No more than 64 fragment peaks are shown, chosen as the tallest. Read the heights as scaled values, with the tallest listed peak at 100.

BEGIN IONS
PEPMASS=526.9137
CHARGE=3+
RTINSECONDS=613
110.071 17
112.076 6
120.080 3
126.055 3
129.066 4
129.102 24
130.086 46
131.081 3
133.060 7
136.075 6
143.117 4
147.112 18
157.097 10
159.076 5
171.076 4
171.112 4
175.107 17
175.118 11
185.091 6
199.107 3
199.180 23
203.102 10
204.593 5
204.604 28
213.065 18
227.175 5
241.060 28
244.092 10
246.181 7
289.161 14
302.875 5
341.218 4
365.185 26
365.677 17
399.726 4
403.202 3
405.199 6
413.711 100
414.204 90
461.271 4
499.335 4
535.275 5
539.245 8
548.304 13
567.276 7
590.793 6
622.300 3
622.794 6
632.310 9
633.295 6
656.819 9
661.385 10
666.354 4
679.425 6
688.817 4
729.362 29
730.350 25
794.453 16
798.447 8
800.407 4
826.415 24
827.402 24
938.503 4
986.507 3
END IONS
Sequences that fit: {"TTDQM(ox)GMHISSQVK": "highly likely, 95%"}
Mods: oxidation on M5
Elemental formula: C63H107N19O24S2
Calculated monoisotopic mass: 1577.7178 Da
Explained intensity: 26%
Cleavages seen: 9 of 13
Organism: Mus musculus
Neutral mass: 1577.719 Da
Residues whose order the peaks leave open: D3-Q4, G6-M7, S11-Q12
Identified fragments:
imm(H): 110.071
y1-H2O: 129.102
y1-NH3: 130.086
y1: 147.112
a2: 175.107
b2-H2O: 185.091
b2: 203.102
y2: 246.181
y7++: 399.726
y4: 461.271
y10-CH4SO++: 535.275
y5: 548.304
y10++: 567.276
y11-H2O++: 622.300
y11-NH3++: 622.794
y12-CH4SO++: 656.819
y6: 661.385
y12++: 688.817
y7: 798.447
y9: 986.507

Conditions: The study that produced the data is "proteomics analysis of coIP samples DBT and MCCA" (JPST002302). The sample analysed here came from Mus musculus. Experimental condition: treatment: anti-MCCA antibody pull-down. Peptides were generated by digestion with trypsin. Instrument = Q Exactive; fragmentation = HCD.